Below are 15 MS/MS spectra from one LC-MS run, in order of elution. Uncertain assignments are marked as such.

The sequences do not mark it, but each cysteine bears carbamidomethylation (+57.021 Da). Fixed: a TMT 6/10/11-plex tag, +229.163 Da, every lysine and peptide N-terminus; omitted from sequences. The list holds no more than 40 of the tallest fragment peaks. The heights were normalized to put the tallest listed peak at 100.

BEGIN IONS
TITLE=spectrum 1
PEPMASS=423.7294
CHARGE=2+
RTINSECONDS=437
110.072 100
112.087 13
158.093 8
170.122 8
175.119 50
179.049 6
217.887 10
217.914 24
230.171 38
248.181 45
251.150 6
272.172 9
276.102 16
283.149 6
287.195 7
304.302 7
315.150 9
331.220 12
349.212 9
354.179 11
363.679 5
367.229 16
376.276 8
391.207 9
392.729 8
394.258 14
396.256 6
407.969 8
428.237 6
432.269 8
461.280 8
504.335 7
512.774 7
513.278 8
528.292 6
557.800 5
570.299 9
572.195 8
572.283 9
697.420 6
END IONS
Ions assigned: -
Ranking: unknown
Precursor neutral mass: 845.444 Da

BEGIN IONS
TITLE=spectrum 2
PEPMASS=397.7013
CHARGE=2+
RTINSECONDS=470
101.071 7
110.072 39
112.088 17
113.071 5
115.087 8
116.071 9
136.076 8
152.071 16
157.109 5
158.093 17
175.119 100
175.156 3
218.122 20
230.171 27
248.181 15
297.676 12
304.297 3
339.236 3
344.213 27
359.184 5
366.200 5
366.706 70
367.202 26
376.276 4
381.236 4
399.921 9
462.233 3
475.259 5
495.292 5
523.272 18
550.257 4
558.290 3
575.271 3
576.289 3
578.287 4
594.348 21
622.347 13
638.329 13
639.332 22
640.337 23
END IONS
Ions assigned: -
Ranking: unidentified
Precursor neutral mass: 793.388 Da

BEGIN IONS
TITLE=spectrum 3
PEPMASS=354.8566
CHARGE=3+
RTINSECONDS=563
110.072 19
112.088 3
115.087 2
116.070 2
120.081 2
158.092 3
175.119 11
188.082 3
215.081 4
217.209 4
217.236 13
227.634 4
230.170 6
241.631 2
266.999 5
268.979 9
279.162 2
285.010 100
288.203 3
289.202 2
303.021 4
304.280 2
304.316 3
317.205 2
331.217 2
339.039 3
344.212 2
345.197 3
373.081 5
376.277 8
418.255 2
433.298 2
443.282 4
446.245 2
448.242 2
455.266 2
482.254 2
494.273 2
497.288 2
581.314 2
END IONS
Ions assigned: 110.07 imm. H; 175.12 y1; 230.17 whole tag; 345.20 b1; 112.09 imm. R-NH3; 158.09 y1-NH3; 120.08 imm. F; 317.21 a1; 494.27 y4; 241.63 b2^2; 482.25 b2
Ranking:
1) DHSTAFR, very weak
Precursor neutral mass: 1061.548 Da

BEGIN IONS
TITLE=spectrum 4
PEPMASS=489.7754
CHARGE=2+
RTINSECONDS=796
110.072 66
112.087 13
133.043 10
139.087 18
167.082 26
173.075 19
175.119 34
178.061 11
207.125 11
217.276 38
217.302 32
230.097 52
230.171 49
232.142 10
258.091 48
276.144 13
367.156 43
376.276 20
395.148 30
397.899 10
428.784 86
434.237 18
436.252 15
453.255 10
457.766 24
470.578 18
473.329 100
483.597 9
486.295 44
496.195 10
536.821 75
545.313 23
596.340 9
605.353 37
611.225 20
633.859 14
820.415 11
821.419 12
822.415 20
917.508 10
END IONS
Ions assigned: -
Ranking: not identified
Precursor neutral mass: 977.536 Da

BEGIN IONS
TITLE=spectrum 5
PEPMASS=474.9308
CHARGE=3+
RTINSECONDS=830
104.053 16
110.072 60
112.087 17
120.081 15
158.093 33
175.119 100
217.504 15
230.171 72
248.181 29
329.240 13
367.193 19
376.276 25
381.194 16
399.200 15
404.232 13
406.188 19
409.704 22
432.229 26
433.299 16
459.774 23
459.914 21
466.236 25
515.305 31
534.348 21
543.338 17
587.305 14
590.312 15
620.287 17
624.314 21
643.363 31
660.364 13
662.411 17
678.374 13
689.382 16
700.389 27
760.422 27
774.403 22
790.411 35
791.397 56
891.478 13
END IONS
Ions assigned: -
Ranking: not identified
Precursor neutral mass: 1421.771 Da

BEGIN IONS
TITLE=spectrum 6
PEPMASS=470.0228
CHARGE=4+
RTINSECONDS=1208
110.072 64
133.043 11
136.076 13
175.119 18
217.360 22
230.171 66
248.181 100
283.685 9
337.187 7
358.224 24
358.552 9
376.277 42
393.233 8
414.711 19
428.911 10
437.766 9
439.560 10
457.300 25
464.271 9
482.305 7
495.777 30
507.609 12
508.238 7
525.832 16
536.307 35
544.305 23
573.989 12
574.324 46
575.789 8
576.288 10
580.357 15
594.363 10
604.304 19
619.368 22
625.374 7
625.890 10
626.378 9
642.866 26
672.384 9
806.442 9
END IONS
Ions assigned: -
Ranking: unidentified
Precursor neutral mass: 1876.062 Da

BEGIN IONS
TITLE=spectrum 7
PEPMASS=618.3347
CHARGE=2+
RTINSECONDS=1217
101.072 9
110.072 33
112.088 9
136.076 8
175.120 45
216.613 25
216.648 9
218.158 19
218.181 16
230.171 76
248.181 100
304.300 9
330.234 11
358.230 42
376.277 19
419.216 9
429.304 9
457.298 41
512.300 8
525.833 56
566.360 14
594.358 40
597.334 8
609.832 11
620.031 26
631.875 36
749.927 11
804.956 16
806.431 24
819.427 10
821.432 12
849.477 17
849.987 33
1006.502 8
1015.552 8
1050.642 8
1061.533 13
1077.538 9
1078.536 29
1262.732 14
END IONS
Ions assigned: 230.17 whole tag; 175.12 y1; 1061.53 b8; 609.83 prec-NH3^2; 819.43 b6; 101.07 imm. Q; 112.09 imm. R-NH3; 136.08 imm. Y; 512.30 b3
Ranking:
1) GPQYGSLER, very weak
Precursor neutral mass: 1234.655 Da

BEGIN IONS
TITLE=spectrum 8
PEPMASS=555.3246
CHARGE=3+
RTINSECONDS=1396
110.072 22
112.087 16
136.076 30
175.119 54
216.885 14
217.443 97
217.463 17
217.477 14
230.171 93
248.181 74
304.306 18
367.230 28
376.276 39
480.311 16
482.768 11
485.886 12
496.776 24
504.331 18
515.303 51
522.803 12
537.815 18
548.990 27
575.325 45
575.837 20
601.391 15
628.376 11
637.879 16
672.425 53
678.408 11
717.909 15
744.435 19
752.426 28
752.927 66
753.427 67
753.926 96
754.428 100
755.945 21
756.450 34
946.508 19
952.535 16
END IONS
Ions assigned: 230.17 whole tag; 672.43 y4; 515.30 b3; 575.33 y8^2; 376.28 y1; 136.08 imm. Y; 496.78 b7^2; 504.33 y2; 112.09 imm. R-NH3
Ranking:
1) GIDASYRPAQK, weak
Precursor neutral mass: 1662.952 Da

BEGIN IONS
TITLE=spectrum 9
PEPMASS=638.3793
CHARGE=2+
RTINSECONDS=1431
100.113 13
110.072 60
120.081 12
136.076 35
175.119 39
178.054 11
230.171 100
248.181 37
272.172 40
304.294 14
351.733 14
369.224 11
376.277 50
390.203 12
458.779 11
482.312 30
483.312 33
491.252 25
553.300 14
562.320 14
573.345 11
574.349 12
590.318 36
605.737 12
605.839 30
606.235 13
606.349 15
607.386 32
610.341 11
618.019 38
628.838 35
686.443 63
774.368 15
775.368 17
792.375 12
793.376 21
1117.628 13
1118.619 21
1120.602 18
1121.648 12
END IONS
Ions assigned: 230.17 whole tag; 686.44 y5; 376.28 y1; 590.32 b3; 491.25 b2; 562.32 a3; 390.20 b1
Ranking:
1) CTVPGGVK, weak
Precursor neutral mass: 1274.744 Da

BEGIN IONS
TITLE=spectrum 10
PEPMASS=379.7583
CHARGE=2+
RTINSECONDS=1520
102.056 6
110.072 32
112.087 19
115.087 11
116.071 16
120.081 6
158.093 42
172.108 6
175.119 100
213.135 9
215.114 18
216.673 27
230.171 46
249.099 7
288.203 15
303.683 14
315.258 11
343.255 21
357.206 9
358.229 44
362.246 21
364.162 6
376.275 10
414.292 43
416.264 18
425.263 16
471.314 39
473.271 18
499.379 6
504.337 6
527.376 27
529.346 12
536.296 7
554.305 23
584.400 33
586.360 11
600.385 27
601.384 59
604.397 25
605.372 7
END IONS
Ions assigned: -
Ranking: none found
Precursor neutral mass: 757.502 Da

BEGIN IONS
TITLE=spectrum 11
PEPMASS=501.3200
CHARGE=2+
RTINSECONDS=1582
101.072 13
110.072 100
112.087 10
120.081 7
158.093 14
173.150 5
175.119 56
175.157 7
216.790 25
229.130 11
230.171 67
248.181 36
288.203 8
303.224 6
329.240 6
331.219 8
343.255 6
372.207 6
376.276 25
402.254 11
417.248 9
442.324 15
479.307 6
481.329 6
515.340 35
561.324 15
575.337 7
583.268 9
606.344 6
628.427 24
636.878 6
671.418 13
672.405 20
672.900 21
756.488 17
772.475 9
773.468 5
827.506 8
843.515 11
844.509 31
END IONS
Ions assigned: 230.17 whole tag; 175.12 y1; 515.34 b3; 628.43 b4; 756.49 b5; 158.09 y1-NH3; 671.42 y6; 101.07 imm. Q; 229.13 y2-NH3; 402.25 b2; 112.09 imm. R-NH3; 827.51 b6; 331.22 b1; 303.22 a1
Ranking:
1) TALLQAR, moderate
Precursor neutral mass: 1000.625 Da

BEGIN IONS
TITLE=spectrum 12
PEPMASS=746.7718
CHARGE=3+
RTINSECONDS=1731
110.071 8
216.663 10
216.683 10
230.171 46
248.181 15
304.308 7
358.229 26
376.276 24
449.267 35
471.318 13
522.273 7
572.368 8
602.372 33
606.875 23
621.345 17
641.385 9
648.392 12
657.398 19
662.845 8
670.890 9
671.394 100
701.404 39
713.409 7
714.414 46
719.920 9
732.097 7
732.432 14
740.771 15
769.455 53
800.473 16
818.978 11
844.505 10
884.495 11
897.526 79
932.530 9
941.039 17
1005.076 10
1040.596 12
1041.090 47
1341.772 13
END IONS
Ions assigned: -
Ranking: no reliable match
Precursor neutral mass: 2237.294 Da

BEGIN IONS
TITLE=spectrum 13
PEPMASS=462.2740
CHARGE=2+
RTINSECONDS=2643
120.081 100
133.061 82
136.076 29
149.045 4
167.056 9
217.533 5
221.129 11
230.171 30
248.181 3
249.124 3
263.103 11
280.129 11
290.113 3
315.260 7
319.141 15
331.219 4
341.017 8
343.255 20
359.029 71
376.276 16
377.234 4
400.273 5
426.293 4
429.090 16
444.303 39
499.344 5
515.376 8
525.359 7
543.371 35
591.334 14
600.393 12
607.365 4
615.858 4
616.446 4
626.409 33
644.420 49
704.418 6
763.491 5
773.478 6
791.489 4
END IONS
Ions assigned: -
Ranking: no peptide assigned
Precursor neutral mass: 922.533 Da

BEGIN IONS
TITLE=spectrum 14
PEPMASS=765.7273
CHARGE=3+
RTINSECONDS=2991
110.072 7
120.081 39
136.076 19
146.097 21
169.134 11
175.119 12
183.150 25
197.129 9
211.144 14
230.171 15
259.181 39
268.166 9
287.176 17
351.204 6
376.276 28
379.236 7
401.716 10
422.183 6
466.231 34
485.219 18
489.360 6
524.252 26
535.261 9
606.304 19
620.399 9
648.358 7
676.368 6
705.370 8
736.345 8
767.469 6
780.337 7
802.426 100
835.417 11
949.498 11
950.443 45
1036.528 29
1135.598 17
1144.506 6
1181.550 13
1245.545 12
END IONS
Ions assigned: -
Ranking: no confident match
Precursor neutral mass: 2294.160 Da

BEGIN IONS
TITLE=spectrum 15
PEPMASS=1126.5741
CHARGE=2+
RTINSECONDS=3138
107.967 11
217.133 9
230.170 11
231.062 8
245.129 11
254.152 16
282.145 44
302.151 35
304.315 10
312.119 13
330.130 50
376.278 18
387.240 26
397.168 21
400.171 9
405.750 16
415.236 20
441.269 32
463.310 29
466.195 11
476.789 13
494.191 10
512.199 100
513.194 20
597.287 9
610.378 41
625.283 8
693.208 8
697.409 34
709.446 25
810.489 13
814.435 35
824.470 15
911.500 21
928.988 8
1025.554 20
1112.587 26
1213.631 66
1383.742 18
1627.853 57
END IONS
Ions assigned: -
Ranking: not identified
Precursor neutral mass: 2251.134 Da

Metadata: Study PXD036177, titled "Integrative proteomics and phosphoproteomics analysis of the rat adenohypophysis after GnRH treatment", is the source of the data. The sample was sourced from Rattus norvegicus. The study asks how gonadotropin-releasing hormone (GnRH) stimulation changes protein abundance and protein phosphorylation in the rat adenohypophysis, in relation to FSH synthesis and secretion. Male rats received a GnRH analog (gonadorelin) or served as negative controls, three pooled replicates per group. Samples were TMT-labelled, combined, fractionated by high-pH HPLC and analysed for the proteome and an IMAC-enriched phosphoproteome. Sample conditions: material: adenohypophysis; multiplexed conditions: negative control and GnRH (gonadorelin) treated. Proteins were cut into peptides with trypsin. Fragmentation by HCD; spectra measured on Q Exactive HF.